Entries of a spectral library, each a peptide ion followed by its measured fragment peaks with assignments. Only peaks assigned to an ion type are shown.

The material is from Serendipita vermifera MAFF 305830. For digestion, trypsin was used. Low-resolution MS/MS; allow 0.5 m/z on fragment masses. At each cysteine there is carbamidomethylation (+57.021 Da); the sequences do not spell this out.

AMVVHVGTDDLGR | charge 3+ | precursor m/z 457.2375
203.02 <89> b2
345.38 <25> y3
416.96 <22> y8++
485.37 <54> y9++
525.95 <62> y10-H2O++
534.93 <164> y10++
575.41 <322> y5
584.58 <999> y11++
650.18 <54> y12++
733.45 <12> y7
Conf.: 99%

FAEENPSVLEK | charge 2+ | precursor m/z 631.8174
191.12 <112> a2
219.03 <108> b2
276.31 <39> y2
348.30 <76> b3
389.24 <289> y3
477.28 <142> b4
591.28 <235> b5
623.22 <471> precursor-H2O++
672.32 <999> y6
758.23 <46> b7-NH3
775.49 <53> b7
786.41 <572> y7
787.60 <129> y7 iso1
857.44 <57> b8-NH3
874.41 <117> b8
915.51 <358> y8
916.43 <112> y8 iso1
970.46 <45> b9-NH3
987.54 <40> b9
1026.63 <80> y9-H2O
1044.38 <390> y9
1045.45 <135> y9 iso1
1099.50 <61> b10-NH3
1115.61 <57> y10
Conf.: 99%

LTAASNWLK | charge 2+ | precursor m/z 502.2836
197.21 <66> b2-H2O
215.13 <94> b2
268.04 <59> b3-H2O
357.37 <21> b4
395.44 <170> y7++
493.34 <999> precursor-H2O++
560.24 <23> y4
647.47 <172> y5
718.62 <192> y6
789.43 <857> y7
790.34 <119> y7 iso1
839.49 <116> b8-H2O
857.44 <29> b8
890.48 <51> y8
Conf.: 99%

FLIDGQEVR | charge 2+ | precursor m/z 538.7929
233.10 <245> a2
261.20 <294> b2
274.15 <68> y2
374.30 <33> b3
403.33 <36> y3
489.36 <120> b4
490.27 <24> b4 iso1
531.34 <52> y4
588.36 <156> y5
674.40 <21> b6
703.42 <428> y6
704.54 <87> y6 iso1
816.39 <999> y7
817.37 <131> y7 iso1
Conf.: 99%